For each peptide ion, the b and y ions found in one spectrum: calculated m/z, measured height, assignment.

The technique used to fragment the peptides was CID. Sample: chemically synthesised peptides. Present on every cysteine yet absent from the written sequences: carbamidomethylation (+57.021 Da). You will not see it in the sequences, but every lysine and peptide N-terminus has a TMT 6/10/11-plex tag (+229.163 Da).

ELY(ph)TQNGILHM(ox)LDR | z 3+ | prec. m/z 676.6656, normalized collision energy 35
peak(275.636, 1) = y(4)(2+)
peak(290.146, 6) = y(2)
peak(344.166, 26) = y(5)(2+)
peak(359.213, 18) = b(1)
peak(400.708, 26) = y(6)(2+)
peak(403.230, 18) = y(3)
peak(457.250, 14) = y(7)(2+)
peak(472.297, 29) = b(2)
peak(485.761, 54) = y(8)(2+)
peak(542.782, 51) = y(9)(2+)
peak(550.265, 47) = y(4)
peak(606.811, 19) = y(10)(2+)
peak(657.335, 17) = y(11)(2+)
peak(687.324, 49) = y(5)
peak(715.327, 40) = b(3)
peak(739.866, 51) = b(10)(2+)
peak(778.850, 6) = y(12)(2+)
peak(800.408, 92) = y(6)
peak(813.383, 21) = b(11)(2+)
peak(816.374, 18) = b(4)
peak(835.392, 8) = y(13)(2+)
peak(869.925, 15) = b(12)(2+)
peak(913.492, 11) = y(7)
peak(927.439, 100) = b(13)(2+)
peak(944.433, 42) = b(5)
peak(970.514, 19) = y(8)
peak(1058.476, 24) = b(6)
peak(1084.557, 10) = y(9)
peak(1115.497, 24) = b(7)
peak(1212.615, 3) = y(10)
peak(1228.581, 17) = b(8)
peak(1313.663, 3) = y(11)
peak(1341.665, 15) = b(9)

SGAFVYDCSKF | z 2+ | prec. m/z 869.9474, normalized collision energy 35
peak(317.202, 4) = b(1)
peak(374.224, 8) = b(2)
peak(445.261, 23) = b(3)
peak(523.344, 6) = y(2)
peak(592.329, 44) = b(4)
peak(610.376, 10) = y(3)
peak(691.398, 37) = b(5)
peak(770.407, 99) = y(4)
peak(787.408, 49) = b(10)(2+)
peak(854.461, 16) = b(6)
peak(885.434, 23) = y(5)
peak(969.488, 100) = b(7)
peak(1048.497, 63) = y(6)
peak(1129.519, 7) = b(8)
peak(1147.566, 30) = y(7)
peak(1216.551, 5) = b(9)
peak(1294.634, 22) = y(8)
peak(1365.671, 6) = y(9)
peak(1422.693, 13) = y(10)

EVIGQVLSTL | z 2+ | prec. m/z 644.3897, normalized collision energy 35
peak(233.150, 20) = y(2)
peak(320.182, 30) = y(3)
peak(433.266, 30) = y(4)
peak(458.281, 20) = b(2)
peak(532.334, 30) = y(5)
peak(571.365, 80) = b(3)
peak(628.387, 30) = b(4)
peak(717.414, 60) = y(7)
peak(756.445, 40) = b(5)
peak(830.498, 20) = y(8)
peak(855.514, 80) = b(6)
peak(968.598, 100) = b(7)
peak(1055.630, 50) = b(8)

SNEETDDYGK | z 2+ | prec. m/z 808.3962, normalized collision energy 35
peak(317.202, 4) = b(1)
peak(376.276, 13) = y(1)
peak(431.245, 6) = b(2)
peak(433.297, 12) = y(2)
peak(560.288, 15) = b(3)
peak(596.361, 87) = y(3)
peak(689.330, 53) = b(4)
peak(711.387, 54) = y(4)
peak(790.378, 37) = b(5)
peak(826.414, 7) = y(5)
peak(905.405, 55) = b(6)
peak(927.462, 19) = y(6)
peak(1020.432, 100) = b(7)
peak(1056.505, 17) = y(7)
peak(1183.495, 8) = b(8)
peak(1185.547, 7) = y(8)
peak(1240.517, 5) = b(9)
peak(1299.590, 7) = y(9)

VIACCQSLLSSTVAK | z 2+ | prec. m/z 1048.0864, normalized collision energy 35
peak(329.239, 25) = b(1)
peak(376.276, 54) = y(1)
peak(442.323, 38) = b(2)
peak(447.313, 42) = y(2)
peak(513.360, 29) = b(3)
peak(546.381, 17) = y(3)
peak(647.429, 21) = y(4)
peak(673.390, 42) = b(4)
peak(711.895, 4) = y(11)(2+)
peak(734.461, 38) = y(5)
peak(821.493, 100) = y(6)
peak(827.429, 12) = y(13)(2+)
peak(833.421, 25) = b(5)
peak(883.971, 8) = y(14)(2+)
peak(934.577, 79) = y(7)
peak(961.480, 50) = b(6)
peak(1134.693, 54) = y(9)
peak(1161.596, 58) = b(8)
peak(1262.752, 17) = y(10)
peak(1274.680, 67) = b(9)
peak(1361.712, 29) = b(10)
peak(1422.782, 33) = y(11)
peak(1448.744, 8) = b(11)
peak(1549.792, 8) = b(12)
peak(1582.813, 29) = y(12)
peak(1648.860, 12) = b(13)
peak(1653.850, 46) = y(13)
peak(1719.897, 29) = b(14)
peak(1766.934, 38) = y(14)

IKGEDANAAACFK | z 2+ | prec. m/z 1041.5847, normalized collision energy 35
peak(343.254, 3) = b(1)
peak(376.276, 10) = y(1)
peak(523.344, 12) = y(2)
peak(593.845, 3) = b(7)(2+)
peak(629.364, 4) = b(8)(2+)
peak(664.882, 6) = b(9)(2+)
peak(683.375, 23) = y(3)
peak(700.512, 22) = b(2)
peak(754.412, 22) = y(4)
peak(757.534, 6) = b(3)
peak(780.416, 3) = b(11)(2+)
peak(825.449, 14) = y(5)
peak(853.950, 2) = b(12)(2+)
peak(870.461, 27) = y(12)(2+)
peak(886.576, 16) = b(4)
peak(896.486, 11) = y(6)
peak(1001.603, 100) = b(5)
peak(1010.529, 13) = y(7)
peak(1072.640, 5) = b(6)
peak(1081.566, 83) = y(8)
peak(1186.683, 13) = b(7)
peak(1196.593, 13) = y(9)
peak(1257.720, 12) = b(8)
peak(1325.636, 3) = y(10)
peak(1328.757, 18) = b(9)
peak(1382.657, 18) = y(11)
peak(1399.795, 15) = b(10)
peak(1559.825, 4) = b(11)
peak(1706.894, 6) = b(12)
peak(1739.915, 8) = y(12)

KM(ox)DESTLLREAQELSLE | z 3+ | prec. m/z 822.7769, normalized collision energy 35
peak(261.145, 9) = y(2)
peak(348.177, 3) = y(3)
peak(425.249, 25) = b(3)(2+)
peak(461.261, 3) = y(4)
peak(489.770, 9) = b(4)(2+)
peak(583.810, 3) = b(6)(2+)
peak(587.428, 3) = b(1)
peak(594.317, 19) = y(10)(2+)
peak(640.352, 9) = b(7)(2+)
peak(650.859, 31) = y(11)(2+)
peak(696.894, 3) = b(8)(2+)
peak(701.383, 9) = y(12)(2+)
peak(718.362, 3) = y(6)
peak(774.945, 6) = b(9)(2+)
peak(789.399, 6) = y(7)
peak(839.466, 9) = b(10)(2+)
peak(849.490, 6) = b(3)
peak(874.984, 19) = b(11)(2+)
peak(939.014, 28) = b(12)(2+)
peak(940.451, 9) = y(16)(2+)
peak(1003.535, 62) = b(13)(2+)
peak(1060.077, 100) = b(14)(2+)
peak(1074.543, 6) = y(9)
peak(1103.593, 84) = b(15)(2+)
peak(1160.135, 16) = b(16)(2+)
peak(1187.627, 9) = y(10)
peak(1300.711, 19) = y(11)
peak(1488.790, 6) = y(13)
peak(1617.833, 9) = y(14)